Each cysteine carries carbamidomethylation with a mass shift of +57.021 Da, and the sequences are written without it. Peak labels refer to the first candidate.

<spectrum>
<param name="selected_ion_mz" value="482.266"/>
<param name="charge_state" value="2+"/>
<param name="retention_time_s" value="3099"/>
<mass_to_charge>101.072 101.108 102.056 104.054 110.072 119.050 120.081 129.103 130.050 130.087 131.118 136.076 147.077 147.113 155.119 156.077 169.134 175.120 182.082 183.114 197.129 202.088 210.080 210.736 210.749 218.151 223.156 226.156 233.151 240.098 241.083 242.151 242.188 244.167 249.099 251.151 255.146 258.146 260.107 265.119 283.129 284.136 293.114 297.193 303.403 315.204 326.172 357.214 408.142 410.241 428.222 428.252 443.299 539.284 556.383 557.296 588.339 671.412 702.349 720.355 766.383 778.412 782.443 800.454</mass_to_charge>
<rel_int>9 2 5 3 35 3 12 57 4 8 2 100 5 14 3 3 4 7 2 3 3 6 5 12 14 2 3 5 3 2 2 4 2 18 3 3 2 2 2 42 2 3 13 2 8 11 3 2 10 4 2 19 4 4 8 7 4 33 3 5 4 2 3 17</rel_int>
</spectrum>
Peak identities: {"y1 +K": 147.11, "y2 +P": 244.17, "y3 +A": 315.20, "y4 +K": 443.30, "y5 +L": 556.38, "y6 +D": 671.41, "y7 +E": 800.45, "b2 +YE": 293.11, "b3 +D": 408.14, "b6 +LKA": 720.36, "y1-H2O": 129.10, "y1-NH3": 130.09, "y2-H2O": 226.16, "y3-H2O": 297.19, "y7-H2O": 782.44, "b6-H2O": 702.35, "a2": 265.12, "LK internal": 242.19, "DLK internal": 357.21, "DLKA internal": 428.25, "Imm-K": 101.11, "Imm-E": 102.06, "Imm-Y": 136.08}
Candidate peptides:
1. YEDLKAPK, probability 90%
Mods: none; Formula: C44H70N10O14; Theoretical neutral mass: 962.5073 Da; Explained intensity: 65%; Protein: Luciferin 4-monooxygenase (pdgy, Q9VXZ8)

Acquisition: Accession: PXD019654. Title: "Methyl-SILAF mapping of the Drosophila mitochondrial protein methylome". The origin of the sample is Drosophila melanogaster. Protein cleavage by trypsin. Fragmentation was done with HCD.